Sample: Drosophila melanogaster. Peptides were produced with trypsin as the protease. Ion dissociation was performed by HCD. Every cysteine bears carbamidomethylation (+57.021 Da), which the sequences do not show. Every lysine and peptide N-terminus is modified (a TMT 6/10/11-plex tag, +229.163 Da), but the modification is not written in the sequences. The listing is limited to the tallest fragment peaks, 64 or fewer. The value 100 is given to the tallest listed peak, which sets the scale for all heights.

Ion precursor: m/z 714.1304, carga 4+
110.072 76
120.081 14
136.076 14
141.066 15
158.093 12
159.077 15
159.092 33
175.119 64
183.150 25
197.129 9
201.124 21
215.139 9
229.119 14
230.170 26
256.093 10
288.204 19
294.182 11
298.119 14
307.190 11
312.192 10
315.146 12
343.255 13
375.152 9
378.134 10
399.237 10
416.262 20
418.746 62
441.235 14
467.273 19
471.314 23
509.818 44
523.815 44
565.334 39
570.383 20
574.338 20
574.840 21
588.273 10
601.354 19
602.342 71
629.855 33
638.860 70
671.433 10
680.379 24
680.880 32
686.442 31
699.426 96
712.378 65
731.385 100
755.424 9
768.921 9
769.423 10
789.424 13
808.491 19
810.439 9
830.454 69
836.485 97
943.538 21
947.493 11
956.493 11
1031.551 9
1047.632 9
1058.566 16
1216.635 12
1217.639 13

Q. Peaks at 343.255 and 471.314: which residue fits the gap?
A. The match is glutamine (Q): gap 128.059, residue mass 128.059.

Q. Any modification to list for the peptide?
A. Yes, the following: oxidation on M10.

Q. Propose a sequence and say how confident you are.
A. LQVEHPITEM(+15.99)ITGTDLVEWQIR (confident)

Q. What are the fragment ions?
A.
ion	m/z
immonium H	110.07
internal TG-H2O	141.07
y1-NH3	158.09
internal TG	159.08
immonium W	159.09
y1	175.12
internal IT-H2O	197.13
internal VE-CO	201.12
internal IT	215.14
internal VE	229.12
cleaved tag	230.17
y2	288.20
internal PIT-H2O	294.18
internal PIT	312.19
internal WQ	315.15
b1	343.26
internal TGTD	375.15
internal TEM(+15.99)	378.13
y3-NH3	399.24
y3	416.26
b5 2+	418.75
internal PITE	441.24
b6 2+	467.27
b2	471.31
b7 2+	523.82
b8-H2O 2+	565.33
b3	570.38
b8 2+	574.34
b8 2+ iso1	574.84
internal PITEM(+15.99)	588.27
y4	602.34
b9-H2O 2+	629.86
b9 2+	638.86
a4	671.43
b4	699.43
b10 2+	712.38
y5	731.39
b11 2+	768.92
b11 2+ iso1	769.42
a5	808.49
b12-H2O 2+	810.44
y6	830.45
b5	836.49
y7	943.54
y8	1058.57
y10	1216.64
y10 iso1	1217.64

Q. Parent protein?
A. GM14617p (Mccc1, Q9V9T5), residues 319 to 340.

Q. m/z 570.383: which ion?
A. That peak, m/z 570.383, is b3: the first 3 residues (LQV), charge 1+.

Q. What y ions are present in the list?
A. y1, y2, y3, y4, y5, y6, y7, y8 and y10.